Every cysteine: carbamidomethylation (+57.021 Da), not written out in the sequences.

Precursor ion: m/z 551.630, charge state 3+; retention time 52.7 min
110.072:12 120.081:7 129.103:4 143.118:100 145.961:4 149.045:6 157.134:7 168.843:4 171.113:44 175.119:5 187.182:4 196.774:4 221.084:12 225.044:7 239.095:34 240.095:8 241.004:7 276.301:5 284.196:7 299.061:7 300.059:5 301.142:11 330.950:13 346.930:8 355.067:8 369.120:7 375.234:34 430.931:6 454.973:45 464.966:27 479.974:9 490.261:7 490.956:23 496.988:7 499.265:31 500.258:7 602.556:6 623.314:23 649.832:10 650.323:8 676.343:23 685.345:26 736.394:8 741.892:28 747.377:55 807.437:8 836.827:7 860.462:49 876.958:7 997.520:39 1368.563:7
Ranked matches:
- AVLADSVHLAWDLSR (prob. 99%)
Modified residues: none
Formula: C74H117N21O22
Matched intensity: 56%
Protein's organism: Homo sapiens
Observed mass: 1651.868 Da
Explained peaks:
mz,ion
110.072,immonium H
143.118,a2
171.113,b2
175.119,y1
284.196,b3
375.234,y3
490.261,y4
499.265,y8++
649.832,y11++
676.343,y5
685.345,y12++
741.892,y13++
747.377,y6
860.462,y7
997.520,y8

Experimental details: Sample from Homo sapiens. Frag. method: HCD.